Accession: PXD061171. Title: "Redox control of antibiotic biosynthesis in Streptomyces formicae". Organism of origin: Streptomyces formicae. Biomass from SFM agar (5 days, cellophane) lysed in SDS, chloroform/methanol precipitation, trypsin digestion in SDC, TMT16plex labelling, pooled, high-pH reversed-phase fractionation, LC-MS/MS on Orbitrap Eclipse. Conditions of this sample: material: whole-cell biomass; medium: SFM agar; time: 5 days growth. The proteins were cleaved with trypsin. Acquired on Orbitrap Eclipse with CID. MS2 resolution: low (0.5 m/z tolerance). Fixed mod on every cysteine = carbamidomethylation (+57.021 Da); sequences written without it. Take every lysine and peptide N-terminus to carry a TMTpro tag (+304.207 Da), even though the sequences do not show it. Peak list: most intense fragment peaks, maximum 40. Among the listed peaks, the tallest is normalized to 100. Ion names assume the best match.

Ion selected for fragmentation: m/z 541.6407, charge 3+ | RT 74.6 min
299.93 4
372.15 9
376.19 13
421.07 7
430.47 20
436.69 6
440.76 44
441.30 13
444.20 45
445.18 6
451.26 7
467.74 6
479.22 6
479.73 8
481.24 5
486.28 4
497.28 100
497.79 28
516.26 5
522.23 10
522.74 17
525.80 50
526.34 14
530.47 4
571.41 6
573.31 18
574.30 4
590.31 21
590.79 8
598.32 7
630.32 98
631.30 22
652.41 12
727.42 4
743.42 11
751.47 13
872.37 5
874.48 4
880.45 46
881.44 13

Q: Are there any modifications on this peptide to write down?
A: None.

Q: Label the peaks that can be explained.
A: 444.20 is y4; 573.31 is y5 +E; 630.32 is y6 +G; 743.42 is y7 +L; 372.15 is y7++; 872.37 is y8 +E; 436.69 is y8++; 486.28 is y9++ +V; 652.41 is b3 +LAY; 751.47 is b4 +V; 376.19 is b4++; 880.45 is b5 +E; 440.76 is b5++; 497.28 is b6++ +L; 525.80 is b7++ +G; 590.31 is b8++ +E; 445.18 is y4 M+1; 574.30 is y5 M+1; 631.30 is y6 M+1; 881.44 is b5 M+1

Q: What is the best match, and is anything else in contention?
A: LAYVELGEPTAR
Estimated confidence: near certain, 99%
Alternatives: none

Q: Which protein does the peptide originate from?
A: Putative ATP-binding protein (KY5_5277c, A0A291QFS6), residues 57 to 68.

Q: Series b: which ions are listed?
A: b3, b4, b5, b6, b7 and b8.